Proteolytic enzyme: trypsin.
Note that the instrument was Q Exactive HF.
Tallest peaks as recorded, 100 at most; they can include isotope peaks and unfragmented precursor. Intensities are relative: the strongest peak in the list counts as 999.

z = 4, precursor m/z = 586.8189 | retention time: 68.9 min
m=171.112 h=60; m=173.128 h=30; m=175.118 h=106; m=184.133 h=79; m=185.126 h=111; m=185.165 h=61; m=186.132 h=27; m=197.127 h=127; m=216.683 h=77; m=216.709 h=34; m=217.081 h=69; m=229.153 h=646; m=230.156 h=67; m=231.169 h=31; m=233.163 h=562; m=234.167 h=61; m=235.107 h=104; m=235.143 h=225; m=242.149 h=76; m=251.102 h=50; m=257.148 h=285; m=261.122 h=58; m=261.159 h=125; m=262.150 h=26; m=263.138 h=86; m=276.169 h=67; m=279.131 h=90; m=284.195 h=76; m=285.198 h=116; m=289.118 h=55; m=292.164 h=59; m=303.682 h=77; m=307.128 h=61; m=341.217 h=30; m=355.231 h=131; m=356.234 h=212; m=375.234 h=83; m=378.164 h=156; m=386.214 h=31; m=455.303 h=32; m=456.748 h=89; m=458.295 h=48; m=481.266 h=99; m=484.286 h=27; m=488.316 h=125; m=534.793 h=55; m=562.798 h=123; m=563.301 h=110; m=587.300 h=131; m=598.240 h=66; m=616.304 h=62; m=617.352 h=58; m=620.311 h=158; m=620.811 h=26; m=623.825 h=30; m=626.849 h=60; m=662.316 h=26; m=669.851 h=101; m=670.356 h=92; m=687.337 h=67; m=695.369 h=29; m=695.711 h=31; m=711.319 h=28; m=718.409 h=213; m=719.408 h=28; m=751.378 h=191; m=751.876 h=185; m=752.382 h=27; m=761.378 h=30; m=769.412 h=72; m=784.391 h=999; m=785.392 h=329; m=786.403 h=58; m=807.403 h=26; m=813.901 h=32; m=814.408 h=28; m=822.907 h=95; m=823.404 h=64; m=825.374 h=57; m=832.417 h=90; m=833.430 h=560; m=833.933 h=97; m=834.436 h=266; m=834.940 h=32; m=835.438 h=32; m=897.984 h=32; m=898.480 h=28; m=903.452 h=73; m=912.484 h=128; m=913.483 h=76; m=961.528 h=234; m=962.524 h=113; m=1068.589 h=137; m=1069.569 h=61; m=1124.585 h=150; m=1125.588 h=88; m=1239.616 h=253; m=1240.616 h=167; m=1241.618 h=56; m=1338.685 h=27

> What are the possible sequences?
FIAAFKEDVAALGVKPATENPR (prob. 0.90)

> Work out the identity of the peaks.
y1	175.12
a2	233.16
a2 isotope	234.17
internal-VAA	242.15
b2	261.16
internal-ALGV	341.22
internal-VAAL	355.23
y3	386.21
y8^2+	456.75
y10^2+	534.79
y5	616.30
y12^2+	626.85
y6	687.34
y20^3+	695.37
y15^2+	769.41
y7	784.39
y7 isotope	785.39
y17^2+	897.98
y17^2+ isotope	898.48
y8	912.48
y8 isotope	913.48
y10	1068.59

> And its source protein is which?
Cysteine--tRNA ligase (cysS, Q8DWA9), residues 92 to 113.

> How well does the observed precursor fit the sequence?
The theoretical value, m/z 586.8219, yields a relative error of -5.2 ppm.

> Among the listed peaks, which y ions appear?
y1, y3, y5, y6, y7, y8, y10, y12, y15, y17 and y20.

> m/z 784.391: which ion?
You are looking at y7 at m/z 784.391, which corresponds to the last 7 residues (PATENPR), charge 1+.